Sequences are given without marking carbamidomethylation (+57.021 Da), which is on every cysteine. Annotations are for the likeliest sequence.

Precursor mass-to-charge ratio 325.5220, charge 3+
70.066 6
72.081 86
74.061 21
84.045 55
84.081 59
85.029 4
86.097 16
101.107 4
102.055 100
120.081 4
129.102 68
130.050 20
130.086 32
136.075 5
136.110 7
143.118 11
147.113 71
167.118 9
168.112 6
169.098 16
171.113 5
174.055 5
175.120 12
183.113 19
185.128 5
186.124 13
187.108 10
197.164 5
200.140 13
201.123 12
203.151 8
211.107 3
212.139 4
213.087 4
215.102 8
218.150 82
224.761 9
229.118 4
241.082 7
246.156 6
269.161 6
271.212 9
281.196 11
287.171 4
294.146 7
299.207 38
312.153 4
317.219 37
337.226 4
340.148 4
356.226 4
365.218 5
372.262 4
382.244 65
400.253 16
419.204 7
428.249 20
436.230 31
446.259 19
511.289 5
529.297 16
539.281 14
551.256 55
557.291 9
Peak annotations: 147.113 y1, 74.061 y1(2+), 218.150 y2, 317.219 y3, 446.259 y4, 186.124 b2, 299.207 b3, 400.253 b4, 529.297 b5, 129.102 y1-H2O, 130.086 y1-NH3, 200.140 y2-H2O, 201.123 y2-NH3, 428.249 y4-H2O, 557.291 y5-H2O, 168.112 b2-H2O, 169.098 b2-NH3, 281.196 b3-H2O, 382.244 b4-H2O, 511.289 b5-H2O, 101.107 a1, 271.212 a3, 372.262 a4, 143.118 int GI-CO, 171.113 int GI, 211.107 int EV-H2O, 229.118 int EV, 72.081 imm(V), 84.045 imm(E-H2O), 84.081 imm(K-NH3), 86.097 imm(L/I), 102.055 imm(E)
Proposed sequence: KGITEEVAK, 99%
PTMs: none | Theoretical neutral mass: 973.5444 Da | Intensity explained: 76% | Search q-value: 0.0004 | Measured neutral mass: 973.544 Da | Residues the ladder does not order: K1-G2

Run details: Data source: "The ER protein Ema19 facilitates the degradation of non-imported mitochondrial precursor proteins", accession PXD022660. The study covers Chlamydomonas reinhardtii and Saccharomyces cerevisiae. Recorded for this sample: material: cell lysate; medium: full medium with 2% glucose; extract: GFP-Trap co-immunoprecipitation, on-bead tryptic digest. The protease used was trypsin. MS used: Q Exactive HF. Charge deconvolution was applied to those fragments whose charge was readable.